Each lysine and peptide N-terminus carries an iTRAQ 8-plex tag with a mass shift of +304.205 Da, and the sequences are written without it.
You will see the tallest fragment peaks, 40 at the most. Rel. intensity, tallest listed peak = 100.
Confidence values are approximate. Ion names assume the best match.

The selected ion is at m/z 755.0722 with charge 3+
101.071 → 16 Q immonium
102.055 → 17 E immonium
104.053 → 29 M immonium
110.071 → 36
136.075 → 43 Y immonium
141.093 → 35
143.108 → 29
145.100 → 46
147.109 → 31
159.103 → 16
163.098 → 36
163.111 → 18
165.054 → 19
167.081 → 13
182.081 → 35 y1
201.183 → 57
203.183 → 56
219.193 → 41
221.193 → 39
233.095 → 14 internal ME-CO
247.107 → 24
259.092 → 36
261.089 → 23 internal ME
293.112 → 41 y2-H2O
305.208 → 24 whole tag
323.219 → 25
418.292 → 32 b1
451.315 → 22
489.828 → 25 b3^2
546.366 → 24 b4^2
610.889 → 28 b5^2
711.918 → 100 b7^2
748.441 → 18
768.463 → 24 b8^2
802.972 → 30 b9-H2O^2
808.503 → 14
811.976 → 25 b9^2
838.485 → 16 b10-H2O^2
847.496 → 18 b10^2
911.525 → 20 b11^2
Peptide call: IQKLESDISAQMEY
Confidence in the match: 99%
Other candidates: none
Theoretical neutral mass: 2262.2027 Da | Mass error: -3.5 ppm | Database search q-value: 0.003 | Peptide ends: one end was not made by the enzyme | Order not shown by the fragments: Q2-K3, S6-D7, M12-E13

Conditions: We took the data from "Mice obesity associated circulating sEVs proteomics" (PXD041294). The sample: organism: Mus musculus; strain: C57BL/6; material: circulating small extracellular vesicles from blood; extract: ultracentrifugation-purified small extracellular vesicles, tryptic peptides; diet: control diet and high fat diet samples mixed (iTRAQ). Digestion was done with trypsin. Spectra were acquired on Q Exactive.